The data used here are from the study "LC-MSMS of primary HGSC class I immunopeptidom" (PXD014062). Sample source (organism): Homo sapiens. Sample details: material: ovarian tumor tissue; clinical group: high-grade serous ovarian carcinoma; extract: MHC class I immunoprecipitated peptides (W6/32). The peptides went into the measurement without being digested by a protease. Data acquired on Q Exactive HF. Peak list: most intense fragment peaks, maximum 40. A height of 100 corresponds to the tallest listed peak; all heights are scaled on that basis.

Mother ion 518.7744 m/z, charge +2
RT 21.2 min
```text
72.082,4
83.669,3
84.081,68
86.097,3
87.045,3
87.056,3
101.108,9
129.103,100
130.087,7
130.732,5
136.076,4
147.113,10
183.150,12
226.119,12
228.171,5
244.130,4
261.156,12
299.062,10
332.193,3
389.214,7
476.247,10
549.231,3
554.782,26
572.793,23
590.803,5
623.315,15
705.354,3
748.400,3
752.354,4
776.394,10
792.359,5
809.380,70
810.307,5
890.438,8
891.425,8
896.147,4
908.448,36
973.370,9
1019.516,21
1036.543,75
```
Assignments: 72.082 imm V, 84.081 imm K-NH3, 87.056 imm N, 101.108 a1, 129.103 y1-H2O, 130.087 y1-NH3, 147.113 y1, 228.171 b2, 244.130 y2-NH3, 261.156 y2, 332.193 y3, 389.214 y4, 476.247 y5, 623.315 y6, 705.354 b7, 748.400 a8, 752.354 y7, 776.394 b8, 792.359 y8-NH3, 809.380 y8, 890.438 b9, 891.425 y9-NH3, 908.448 y9, 1036.543 precursor
Leading candidate: KVGEFSGANK
Assignment confidence: very high
Could also be: none in contention
Calculated mass: 1035.5349 Da; Precursor error: -0.6 ppm; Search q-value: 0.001; From protein: Thioredoxin (TXN, P10599); Protein positions: 85-94; Protein's organism: Homo sapiens